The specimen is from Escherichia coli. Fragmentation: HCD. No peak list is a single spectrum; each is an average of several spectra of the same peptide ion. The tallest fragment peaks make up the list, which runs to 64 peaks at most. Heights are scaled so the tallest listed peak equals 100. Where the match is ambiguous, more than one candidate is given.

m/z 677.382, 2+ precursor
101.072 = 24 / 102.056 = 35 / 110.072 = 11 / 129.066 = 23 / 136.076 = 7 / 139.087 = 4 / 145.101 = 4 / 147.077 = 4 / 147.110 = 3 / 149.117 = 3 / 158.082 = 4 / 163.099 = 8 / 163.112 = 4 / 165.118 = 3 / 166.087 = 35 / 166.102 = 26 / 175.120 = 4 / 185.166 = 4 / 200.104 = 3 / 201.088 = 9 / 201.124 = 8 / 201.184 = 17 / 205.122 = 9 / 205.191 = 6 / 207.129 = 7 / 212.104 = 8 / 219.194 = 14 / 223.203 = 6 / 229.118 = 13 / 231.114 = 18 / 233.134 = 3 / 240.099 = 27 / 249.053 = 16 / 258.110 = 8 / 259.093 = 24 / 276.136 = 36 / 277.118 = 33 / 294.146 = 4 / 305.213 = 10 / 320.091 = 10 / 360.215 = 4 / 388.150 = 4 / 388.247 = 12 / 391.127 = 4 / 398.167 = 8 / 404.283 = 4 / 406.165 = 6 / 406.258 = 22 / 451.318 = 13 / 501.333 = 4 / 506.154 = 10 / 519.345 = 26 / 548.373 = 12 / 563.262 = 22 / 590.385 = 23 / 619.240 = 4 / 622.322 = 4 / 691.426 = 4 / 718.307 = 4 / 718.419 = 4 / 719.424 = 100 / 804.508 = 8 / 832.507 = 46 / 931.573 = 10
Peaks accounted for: 166.087 -> y1+ +F, 294.146 -> y2+ +Q, 406.258 -> b1+ +[iTRAQ8plex]-T, 519.345 -> b2+ +I, 590.385 -> b3+ +A, 719.424 -> b4+ +E, 832.507 -> b5+ +L, 931.573 -> b6+ +V, 276.136 -> y2-H2O+, 277.118 -> y2-NH3+, 406.165 -> y3-NH3+, 501.333 -> b2-H2O+, 691.426 -> a4+, 804.508 -> a5+, 101.072 -> imm Q, 102.056 -> imm E, 305.213 -> cleaved tag
Candidate: [iTRAQ8plex]-TIAELVEQF
ID confidence: near certain, 99%
Mods: an iTRAQ 8-plex tag on the N-terminus
Molecular formula: C55[13C]7H100N13[15N]O19
Calculated monoisotopic mass: 1352.7494 Da
Share of listed intensity explained: 50%
From protein: Proline--tRNA ligase (proS, P16659)